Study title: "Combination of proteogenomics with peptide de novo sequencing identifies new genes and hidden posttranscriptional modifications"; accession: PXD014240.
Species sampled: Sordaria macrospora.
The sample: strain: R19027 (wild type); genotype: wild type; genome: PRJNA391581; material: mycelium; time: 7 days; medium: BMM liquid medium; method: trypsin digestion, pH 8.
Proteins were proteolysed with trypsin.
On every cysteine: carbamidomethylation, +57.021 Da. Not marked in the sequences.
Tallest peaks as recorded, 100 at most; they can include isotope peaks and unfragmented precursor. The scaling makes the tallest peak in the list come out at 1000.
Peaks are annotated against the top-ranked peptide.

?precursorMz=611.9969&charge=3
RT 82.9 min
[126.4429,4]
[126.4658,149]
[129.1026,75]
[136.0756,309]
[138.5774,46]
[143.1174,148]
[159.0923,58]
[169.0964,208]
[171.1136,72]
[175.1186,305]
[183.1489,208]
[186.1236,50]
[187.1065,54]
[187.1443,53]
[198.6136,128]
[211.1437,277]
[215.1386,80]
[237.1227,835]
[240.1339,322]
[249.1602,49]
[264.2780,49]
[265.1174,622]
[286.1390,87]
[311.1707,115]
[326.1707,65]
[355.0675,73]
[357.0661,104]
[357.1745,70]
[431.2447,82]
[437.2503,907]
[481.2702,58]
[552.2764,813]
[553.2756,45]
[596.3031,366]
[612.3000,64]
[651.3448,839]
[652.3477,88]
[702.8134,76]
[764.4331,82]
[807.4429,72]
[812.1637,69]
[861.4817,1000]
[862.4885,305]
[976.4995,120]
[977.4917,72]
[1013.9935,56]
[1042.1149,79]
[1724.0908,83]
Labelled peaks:
* 861.4817 = y(7)
* 437.2503 = y(3)
* 651.3448 = y(5)
* 237.1227 = a(2)
* 552.2764 = y(4)
* 265.1174 = b(2)
* 240.1339 = int PAA
* 136.0756 = imm Y
* 862.4885 = y(7) M+1
* 175.1186 = y(1)
* 211.1437 = int LP
* 183.1489 = int LP-CO
* 169.0964 = int PA
* 143.1174 = int GL-CO
* 976.4995 = y(8)
* 311.1707 = int PAAA
* 652.3477 = y(5) M+1
* 286.1390 = int GLD
* 431.2447 = y(7) 2+
* 764.4331 = y(6)
* 171.1136 = int GL
* 357.1745 = int AGLD
* 326.1707 = int LDP
* 553.2756 = y(4) M+1
Putative peptide: TYLPAAAGLDPLVN[Deamidated]YVR
Confidence: confident
Other possibilities: none found
Modifications: deamidation on N14; Chemical formula: C85H132N20O25; Precursor error: +0.9 ppm; Bonds covered: 8 of 16; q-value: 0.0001; Source protein: Coatomer subunit alpha (SMACR_03535, A0A8S8ZZB5); Location: 965-981